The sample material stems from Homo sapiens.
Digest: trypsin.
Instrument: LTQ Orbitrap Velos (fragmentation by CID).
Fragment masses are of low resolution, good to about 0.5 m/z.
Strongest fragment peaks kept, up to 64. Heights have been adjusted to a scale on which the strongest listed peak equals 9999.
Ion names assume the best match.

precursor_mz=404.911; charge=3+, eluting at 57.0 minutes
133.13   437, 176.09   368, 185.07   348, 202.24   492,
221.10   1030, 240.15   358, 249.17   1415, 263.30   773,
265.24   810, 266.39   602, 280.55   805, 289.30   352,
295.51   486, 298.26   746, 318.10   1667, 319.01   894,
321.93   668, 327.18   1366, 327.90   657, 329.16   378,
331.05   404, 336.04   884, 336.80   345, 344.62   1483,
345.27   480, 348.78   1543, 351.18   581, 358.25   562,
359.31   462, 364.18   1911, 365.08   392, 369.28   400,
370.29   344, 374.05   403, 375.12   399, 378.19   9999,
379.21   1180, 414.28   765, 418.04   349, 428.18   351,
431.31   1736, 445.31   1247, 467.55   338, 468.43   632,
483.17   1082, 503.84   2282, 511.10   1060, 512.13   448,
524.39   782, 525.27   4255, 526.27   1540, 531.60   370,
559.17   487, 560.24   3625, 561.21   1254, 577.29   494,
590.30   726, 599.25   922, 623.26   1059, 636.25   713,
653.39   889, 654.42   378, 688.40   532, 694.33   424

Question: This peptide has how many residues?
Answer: Peptide length = 10 residues.

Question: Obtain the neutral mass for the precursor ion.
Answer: Evaluating 3 × (m/z − 1.00728) gives 1211.711 Da.

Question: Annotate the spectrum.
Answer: 265.24 y2, 378.19 y3, 525.27 y4, 653.39 y5, 327.18 y5^2, 318.10 b3, 431.31 b4, 560.24 b5, 280.55 b5^2, 688.40 b6, 344.62 b6^2, 379.21 y3+i, 526.27 y4+i, 561.21 b5+i, 654.42 y5+i

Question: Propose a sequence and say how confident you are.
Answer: K(+4)QGLEQFINK(+4)
Match confidence: almost certain, 99%

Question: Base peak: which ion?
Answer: m/z 378.19 is assigned as y3, that is, the last 3 residues (INK), charge 1+.

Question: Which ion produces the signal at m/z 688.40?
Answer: The ion observed at m/z 688.40 is b6. It represents the first 6 residues (KQGLEQ), charge 1+.

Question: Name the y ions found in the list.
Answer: y2, y3, y4 and y5.